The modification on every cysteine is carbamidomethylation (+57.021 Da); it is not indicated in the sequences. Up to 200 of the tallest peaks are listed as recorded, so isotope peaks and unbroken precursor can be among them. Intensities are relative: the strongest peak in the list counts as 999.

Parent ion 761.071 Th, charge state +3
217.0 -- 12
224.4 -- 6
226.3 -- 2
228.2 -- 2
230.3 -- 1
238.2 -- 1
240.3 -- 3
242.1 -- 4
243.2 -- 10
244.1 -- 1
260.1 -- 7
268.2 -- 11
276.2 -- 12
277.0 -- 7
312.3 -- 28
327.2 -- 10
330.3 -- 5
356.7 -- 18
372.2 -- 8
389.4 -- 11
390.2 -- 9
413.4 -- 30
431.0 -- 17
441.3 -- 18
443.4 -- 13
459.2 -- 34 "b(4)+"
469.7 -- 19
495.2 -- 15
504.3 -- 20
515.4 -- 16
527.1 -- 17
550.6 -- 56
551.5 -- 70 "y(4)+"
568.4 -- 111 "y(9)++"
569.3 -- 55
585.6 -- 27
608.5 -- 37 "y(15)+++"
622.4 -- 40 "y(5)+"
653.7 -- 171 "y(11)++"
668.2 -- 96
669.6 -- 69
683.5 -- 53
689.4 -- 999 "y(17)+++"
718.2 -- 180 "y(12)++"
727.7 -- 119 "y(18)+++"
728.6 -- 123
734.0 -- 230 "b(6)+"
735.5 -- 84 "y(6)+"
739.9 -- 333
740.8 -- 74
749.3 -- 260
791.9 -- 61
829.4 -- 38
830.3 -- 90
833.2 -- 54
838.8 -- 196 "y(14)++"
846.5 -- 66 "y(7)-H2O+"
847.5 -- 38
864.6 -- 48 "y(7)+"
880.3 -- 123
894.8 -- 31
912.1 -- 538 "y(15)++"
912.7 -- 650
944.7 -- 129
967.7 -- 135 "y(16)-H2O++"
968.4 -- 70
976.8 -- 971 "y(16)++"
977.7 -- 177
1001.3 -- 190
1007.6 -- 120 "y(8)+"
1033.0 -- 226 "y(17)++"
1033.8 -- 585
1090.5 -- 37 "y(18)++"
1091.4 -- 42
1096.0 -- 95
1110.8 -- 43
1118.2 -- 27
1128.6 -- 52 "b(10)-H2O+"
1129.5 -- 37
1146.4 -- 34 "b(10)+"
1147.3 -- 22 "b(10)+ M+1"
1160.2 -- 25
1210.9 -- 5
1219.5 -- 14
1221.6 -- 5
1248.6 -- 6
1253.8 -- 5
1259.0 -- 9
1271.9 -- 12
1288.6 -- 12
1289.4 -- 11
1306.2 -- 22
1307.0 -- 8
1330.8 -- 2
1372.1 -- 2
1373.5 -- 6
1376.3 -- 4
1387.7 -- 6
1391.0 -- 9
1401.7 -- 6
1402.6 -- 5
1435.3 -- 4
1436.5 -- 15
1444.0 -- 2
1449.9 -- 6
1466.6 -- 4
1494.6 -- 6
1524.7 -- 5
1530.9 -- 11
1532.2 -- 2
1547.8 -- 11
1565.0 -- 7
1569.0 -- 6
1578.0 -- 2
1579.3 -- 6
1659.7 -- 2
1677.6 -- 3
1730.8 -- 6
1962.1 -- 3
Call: TDLEM[+15.9949]QIEGLKE[+14.0157]ELAYLKK, very likely, 85% / another sequence or form, long shot, 15%
Mods: oxidation on M5 and methylation on E12
Chemical formula: C101H169N23O34S
Calculated monoisotopic mass: 2280.1923 Da
Backbone bonds with an ion: 14 of 18
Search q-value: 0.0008
Order taken from the database: G9-L10, Y16-K19

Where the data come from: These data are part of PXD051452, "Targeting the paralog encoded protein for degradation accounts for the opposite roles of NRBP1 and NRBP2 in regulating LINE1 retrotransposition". Material from Homo sapiens was analysed. Sample conditions: strain: MCF-7; material: cells; extract: immunoprecipitate, in-gel trypsin digest. Digestion protease: trypsin. Fragment tolerance: 0.5 m/z.